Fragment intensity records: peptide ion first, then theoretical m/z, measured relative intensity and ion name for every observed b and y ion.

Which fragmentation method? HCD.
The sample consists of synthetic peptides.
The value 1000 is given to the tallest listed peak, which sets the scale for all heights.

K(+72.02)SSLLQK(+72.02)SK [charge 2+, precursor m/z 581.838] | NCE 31
147.113=1000 y1
234.145=228 y2
288.155=433 b2
301.181=84 b5++
338.205=48 y5++
375.187=485 b3
434.261=354 y3
488.271=98 b4
562.320=250 y4
601.356=12 b5
675.404=205 y5
729.414=104 b6
788.488=198 y6
875.520=669 y7
962.552=447 y8

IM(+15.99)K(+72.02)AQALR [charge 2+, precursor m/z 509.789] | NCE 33
175.119=891 y1
261.127=1000 b2
288.203=165 y2
359.240=185 y3
366.191=53 b6++
461.243=250 b3
487.299=163 y4
558.336=253 y5
758.452=248 y6

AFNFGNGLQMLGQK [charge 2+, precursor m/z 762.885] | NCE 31
147.113=470 y1
219.113=773 b2
275.171=46 y2
332.193=771 y3
333.156=699 b3
445.277=647 y4
480.224=133 b4
537.246=23 b5
576.317=350 y5
651.289=42 b6
704.376=299 y6
708.310=9 b7
727.366=28 y13++
817.460=46 y7
821.394=31 b8
874.482=396 y8
988.524=316 y9
1045.546=1000 y10
1192.614=488 y11
1306.657=136 y12

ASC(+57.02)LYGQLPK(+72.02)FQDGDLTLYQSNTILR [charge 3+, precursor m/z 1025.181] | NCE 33
159.076=13 b2
175.119=236 y1
288.203=165 y2
401.287=78 y3
432.191=9 b4
497.769=8 y8++
502.335=83 y4
616.378=118 y5
652.276=106 b6
703.410=468 y6
831.468=522 y7
876.898=50 b15++
942.479=10 y16++
983.964=28 b17++
994.532=1000 y8
1091.063=103 y18++
1107.616=531 y9
1147.605=27 y19++
1190.587=10 b10
1208.663=500 y10
1321.747=177 y11
1436.774=57 y12
1458.234=9 y24++
1493.796=153 y13
1608.823=125 y14
1736.881=60 y15
1883.950=64 y16

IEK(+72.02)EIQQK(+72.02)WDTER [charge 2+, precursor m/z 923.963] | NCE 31
175.119=1000 y1
243.134=105 b2
304.162=51 y2
405.209=310 y3
443.250=898 b3
517.749=36 y7++
520.236=283 y4
571.309=20 b8++
572.293=391 b4
685.377=131 b5
706.315=562 y5
906.432=376 y6
941.494=31 b7
1034.490=490 y7
1162.549=434 y8
1275.633=310 y9
1404.675=196 y10
1604.792=50 y11

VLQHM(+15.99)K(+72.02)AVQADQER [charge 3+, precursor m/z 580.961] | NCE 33
175.119=146 y1
213.160=101 b2
304.162=36 y2
373.675=17 y6++
413.218=324 b6++
432.220=372 y3
448.737=226 b7++
478.277=37 b4
547.247=288 y4
562.300=23 b9++
618.284=843 y5
625.313=68 b5
655.332=25 b11++
700.833=68 y11++
746.343=1000 y6
821.404=55 y13++
825.429=163 b6
845.411=452 y7
896.466=387 b7
916.448=158 y8
995.534=155 b8
1116.564=67 y9
1263.600=32 y10

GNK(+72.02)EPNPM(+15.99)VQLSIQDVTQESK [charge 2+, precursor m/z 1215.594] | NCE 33
147.113=172 y1
172.072=172 b2
234.145=199 y2
363.187=280 y3
372.188=1000 b3
491.246=161 y4
501.230=334 b4
592.294=492 y5
688.357=52 y12++
691.362=223 y6
712.326=65 b6
806.389=318 y7
809.379=36 b7
859.935=394 y15++
934.448=327 y8
965.483=115 y17++
1047.532=219 y9
1134.564=467 y10
1247.648=382 y11
1375.706=269 y12
1383.657=94 b12
1474.775=187 y13
1718.863=158 y15
1929.959=69 y17

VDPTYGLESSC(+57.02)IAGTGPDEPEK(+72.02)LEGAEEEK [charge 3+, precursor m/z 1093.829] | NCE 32
147.113=257 y1
215.103=113 b2
276.155=72 y2
312.155=58 b3
405.198=170 y3
413.203=203 b4
534.241=227 y4
576.266=221 b5
605.278=33 y5
617.296=37 y10++
633.288=131 b6
662.299=762 y6
665.822=831 y11++
730.344=52 y12++
746.372=275 b7
791.342=540 y7
836.383=142 y14++
864.894=400 y15++
875.415=219 b8
904.426=551 y8
915.418=36 y16++
943.929=153 y17++
962.447=106 b9
979.447=102 y18++
1049.479=66 b10
1104.542=111 y9
1116.005=45 y20++
1233.584=750 y10
1245.073=20 b23++
1324.100=21 y24++
1330.637=1000 y11
1450.652=15 b14
1459.680=93 y12
1567.188=39 b29++
1574.707=13 y13
1608.721=8 b16
1671.760=66 y14
1829.829=28 y16

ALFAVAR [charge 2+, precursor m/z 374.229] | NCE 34
175.119=1000 y1
185.128=10 b2
246.156=142 y2
345.224=15 y3
416.262=231 y4
563.330=166 y5

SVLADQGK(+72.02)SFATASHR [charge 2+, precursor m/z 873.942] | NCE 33
175.119=219 y1
187.108=568 b2
300.192=473 b3
312.178=117 y2
371.229=100 b4
399.210=262 y3
470.247=222 y4
486.256=62 b5
538.778=17 y9++
553.280=15 b10++
567.289=26 y10++
571.295=340 y5
614.314=50 b6
631.318=46 y11++
642.332=363 y6
671.336=40 b7
688.831=77 y12++
724.350=89 y13++
780.892=151 y14++
789.400=354 y7
830.426=29 y15++
871.452=30 b8
876.432=932 y8
1076.548=268 y9
1133.570=1000 y10
1261.628=438 y11
1376.655=629 y12
1447.692=391 y13
1560.776=114 y14

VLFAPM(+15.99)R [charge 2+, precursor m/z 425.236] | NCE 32
175.119=76 y1
213.160=390 b2
245.626=7 y4++
319.160=23 y5++
322.154=5 y2
360.228=60 b3
375.702=12 y6++
419.207=288 y3
431.265=11 b4
490.244=268 y4
637.313=1000 y5
750.397=91 y6

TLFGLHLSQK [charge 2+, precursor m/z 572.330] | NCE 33
147.113=93 y1
215.139=442 b2
275.171=25 y2
306.677=50 y5++
362.203=199 y3
362.207=199 b3
363.219=26 y6++
391.730=82 y7++
391.732=82 b7++
419.229=40 b4
465.264=428 y8++
475.287=187 y4
521.806=84 y9++
532.313=29 b5
612.346=274 y5
669.372=42 b6
725.430=81 y6
782.452=492 y7
782.456=492 b7
869.488=19 b8
929.520=1000 y8
997.547=15 b9
1042.604=24 y9

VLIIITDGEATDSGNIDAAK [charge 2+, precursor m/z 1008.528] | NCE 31
147.113=139 y1
213.160=514 b2
218.150=67 y2
289.187=101 y3
326.244=1000 b3
404.214=198 y4
439.328=527 b4
517.298=23 y5
552.412=36 b5
596.278=12 y12++
631.341=67 y6
653.460=13 b6
688.362=50 y7
775.394=64 y8
991.469=183 y10
1062.506=60 y11
1191.549=9 y12
1464.645=6 y15